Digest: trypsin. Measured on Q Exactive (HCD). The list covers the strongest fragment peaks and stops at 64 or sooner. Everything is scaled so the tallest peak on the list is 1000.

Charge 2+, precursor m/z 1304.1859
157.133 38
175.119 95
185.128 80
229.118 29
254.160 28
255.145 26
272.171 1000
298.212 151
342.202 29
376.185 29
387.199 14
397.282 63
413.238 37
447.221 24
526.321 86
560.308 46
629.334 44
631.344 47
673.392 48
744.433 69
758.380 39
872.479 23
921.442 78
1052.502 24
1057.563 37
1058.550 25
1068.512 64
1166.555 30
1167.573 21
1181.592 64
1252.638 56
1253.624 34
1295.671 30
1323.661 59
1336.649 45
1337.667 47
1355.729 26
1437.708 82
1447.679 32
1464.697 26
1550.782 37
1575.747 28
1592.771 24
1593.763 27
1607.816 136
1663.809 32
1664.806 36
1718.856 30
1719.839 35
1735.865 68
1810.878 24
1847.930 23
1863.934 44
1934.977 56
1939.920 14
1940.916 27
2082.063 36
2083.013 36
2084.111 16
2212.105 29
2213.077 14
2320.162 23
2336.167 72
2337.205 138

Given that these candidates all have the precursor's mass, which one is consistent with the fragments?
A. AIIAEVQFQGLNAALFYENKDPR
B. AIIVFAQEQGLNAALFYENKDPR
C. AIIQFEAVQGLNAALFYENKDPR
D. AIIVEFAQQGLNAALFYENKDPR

Answer: D

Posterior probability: 0.99
Fragment assignments: 157.133 = a(2), 175.119 = y(1), 185.128 = b(2), 229.118 = int(VE), 254.160 = y(2)-H2O, 255.145 = y(2)-NH3, 272.171 = y(2), 298.212 = b(3), 342.202 = int(IVE), 376.185 = int(VEF), 387.199 = y(3), 397.282 = b(4), 447.221 = int(VEFA), 526.321 = b(5), 629.334 = y(5), 673.392 = b(6), 744.433 = b(7), 758.380 = y(6), 872.479 = b(8), 921.442 = y(7), 1057.563 = b(10), 1068.512 = y(8), 1181.592 = y(9), 1252.638 = y(10), 1295.671 = precursor-NH3 2+, 1323.661 = y(11), 1355.729 = b(13), 1437.708 = y(12), 1550.782 = y(13), 1607.816 = y(14), 1718.856 = y(15)-NH3, 1735.865 = y(15), 1863.934 = y(16), 1934.977 = y(17), 2082.063 = y(18), 2336.167 = b(21)